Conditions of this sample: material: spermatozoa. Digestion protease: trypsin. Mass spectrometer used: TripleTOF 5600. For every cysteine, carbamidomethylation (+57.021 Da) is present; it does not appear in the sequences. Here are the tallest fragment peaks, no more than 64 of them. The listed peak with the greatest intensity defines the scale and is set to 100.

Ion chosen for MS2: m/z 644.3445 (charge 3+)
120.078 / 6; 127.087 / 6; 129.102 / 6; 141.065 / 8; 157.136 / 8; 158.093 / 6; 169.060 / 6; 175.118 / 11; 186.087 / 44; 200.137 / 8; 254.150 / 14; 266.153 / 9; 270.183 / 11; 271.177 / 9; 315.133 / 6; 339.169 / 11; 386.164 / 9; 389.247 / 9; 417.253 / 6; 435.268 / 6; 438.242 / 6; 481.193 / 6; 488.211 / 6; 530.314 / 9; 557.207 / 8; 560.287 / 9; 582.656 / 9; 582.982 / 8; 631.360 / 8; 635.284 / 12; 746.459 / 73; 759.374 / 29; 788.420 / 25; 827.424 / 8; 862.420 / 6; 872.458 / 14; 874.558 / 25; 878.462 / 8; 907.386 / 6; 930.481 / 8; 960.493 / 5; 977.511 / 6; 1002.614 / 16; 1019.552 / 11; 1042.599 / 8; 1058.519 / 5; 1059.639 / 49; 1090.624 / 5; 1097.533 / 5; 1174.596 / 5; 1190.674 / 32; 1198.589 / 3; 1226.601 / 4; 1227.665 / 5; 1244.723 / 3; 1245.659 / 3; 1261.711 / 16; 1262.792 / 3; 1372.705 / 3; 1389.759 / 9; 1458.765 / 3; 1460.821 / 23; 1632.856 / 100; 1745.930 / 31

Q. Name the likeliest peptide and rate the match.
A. ANIGDAQAMGQKPITFLR
Reliability: very high

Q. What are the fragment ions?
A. 1632.856 y15; 746.459 y6; 1059.639 y9; 186.087 b2; 1190.674 y10; 1745.930 y16; 788.420 y14++; 874.558 y7; 1460.821 y13; 1002.614 y8; 1261.711 y11; 175.118 y1; 339.169 b4-NH3; 271.177 a3; 530.314 y9++; 582.656 y16+++; 1389.759 y12; 1042.599 y9-NH3; 631.360 y11++; 930.481 y17++; 120.078 imm(F); 158.093 a2; 169.060 b2-NH3; 315.133 internal DAQ; 435.268 y3